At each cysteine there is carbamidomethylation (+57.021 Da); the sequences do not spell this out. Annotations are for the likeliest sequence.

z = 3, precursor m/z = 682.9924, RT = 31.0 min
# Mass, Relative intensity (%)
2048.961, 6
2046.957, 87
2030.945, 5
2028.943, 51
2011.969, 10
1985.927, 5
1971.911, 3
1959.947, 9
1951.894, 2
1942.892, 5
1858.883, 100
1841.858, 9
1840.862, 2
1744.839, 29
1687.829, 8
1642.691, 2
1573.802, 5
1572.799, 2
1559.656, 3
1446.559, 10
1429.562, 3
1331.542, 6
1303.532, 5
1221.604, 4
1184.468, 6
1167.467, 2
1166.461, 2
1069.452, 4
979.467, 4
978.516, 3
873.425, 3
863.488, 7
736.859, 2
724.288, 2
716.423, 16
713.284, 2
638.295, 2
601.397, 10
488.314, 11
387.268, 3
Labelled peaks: {"y3": 387.27, "y4": 488.31, "y5": 601.40, "b7": 713.28, "y6": 716.42, "y7": 863.49, "y8": 978.52, "b11": 1069.45, "b12-H2O": 1166.46, "b12-NH3": 1167.47, "b12": 1184.47, "y11": 1221.60, "b13": 1331.54, "b14-NH3": 1429.56, "b14": 1446.56, "b15": 1559.66, "y14": 1572.80, "b16-H2O": 1642.69, "y15": 1687.83, "y16": 1744.84, "y17-H2O": 1840.86, "y17-NH3": 1841.86, "y17": 1858.88, "y18-NH3": 1942.89, "y18": 1959.95, "precursor": 2046.96}
Assignment: STNGDTHLGGEDFDITLVR
Match confidence: very high, 99%
Mods: none; Calculated monoisotopic mass: 2045.9654 Da; Share of listed intensity explained: 77%; Backbone bonds with an ion: 13 of 18; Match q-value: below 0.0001; Source protein: Iron-sulfur cluster biogenesis chaperone, mitochondrial (PDIGIT_LOCUS10318, A0A9W4UK86); Protein positions: 261-279; Protein's organism: Periconia digitata; Observed mass: 2045.955 Da

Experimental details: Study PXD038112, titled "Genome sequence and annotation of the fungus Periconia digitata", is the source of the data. The biological material was derived from Periconia digitata. Conditions of this sample: strain: Y3 (CNCM I-4278); material: mycelium. Enzymatic digestion was performed using trypsin. MS/MS acquired on timsTOF Pro.